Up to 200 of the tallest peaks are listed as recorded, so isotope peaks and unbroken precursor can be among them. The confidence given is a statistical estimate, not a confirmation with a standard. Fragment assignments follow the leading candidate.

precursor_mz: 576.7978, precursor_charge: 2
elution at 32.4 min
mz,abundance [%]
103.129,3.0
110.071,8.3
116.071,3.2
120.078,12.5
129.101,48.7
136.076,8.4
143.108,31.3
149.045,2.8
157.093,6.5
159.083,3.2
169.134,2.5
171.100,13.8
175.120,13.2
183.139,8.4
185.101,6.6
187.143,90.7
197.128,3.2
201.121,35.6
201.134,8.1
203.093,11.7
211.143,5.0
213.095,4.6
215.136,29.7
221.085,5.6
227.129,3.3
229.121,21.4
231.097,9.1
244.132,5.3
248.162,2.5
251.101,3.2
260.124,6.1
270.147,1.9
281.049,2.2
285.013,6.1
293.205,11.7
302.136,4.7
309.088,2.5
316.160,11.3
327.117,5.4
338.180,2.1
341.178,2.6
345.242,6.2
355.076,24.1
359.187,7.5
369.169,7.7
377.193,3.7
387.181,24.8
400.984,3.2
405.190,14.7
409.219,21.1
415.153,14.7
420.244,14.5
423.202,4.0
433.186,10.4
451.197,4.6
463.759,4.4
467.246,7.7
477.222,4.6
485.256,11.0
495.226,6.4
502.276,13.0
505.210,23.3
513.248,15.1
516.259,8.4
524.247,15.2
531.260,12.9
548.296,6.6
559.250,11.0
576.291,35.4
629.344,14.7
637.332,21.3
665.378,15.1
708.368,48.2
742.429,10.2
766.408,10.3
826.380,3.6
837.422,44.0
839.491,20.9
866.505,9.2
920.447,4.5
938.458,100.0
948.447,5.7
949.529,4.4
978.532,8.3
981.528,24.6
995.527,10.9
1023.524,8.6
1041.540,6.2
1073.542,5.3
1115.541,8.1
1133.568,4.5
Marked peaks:
mz,ion
175.12,y1 +R
338.18,y2 +Y
409.22,y3 +A
524.25,y4 +D
637.33,y5 +L
708.37,y6 +A
837.42,y7 +E
938.46,y8 +T
215.14,b2 +TL
516.26,b5 +TEA
629.34,b6 +L
920.45,y8-18
197.13,b2-18
187.14,a2
302.14,internal-TEA
136.08,immonium Y
Possible identities: {"TLTEALDAYR": "99%"}
Modified residues: none
Chemical formula: C50H81N13O18
Calculated monoisotopic mass: 1151.5823 Da
Explained intensity: 36%
Backbone bonds with an ion: 8 of 9
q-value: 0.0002
Residues whose order the peaks leave open: T1-L2

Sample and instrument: The proteins had been digested by trypsin.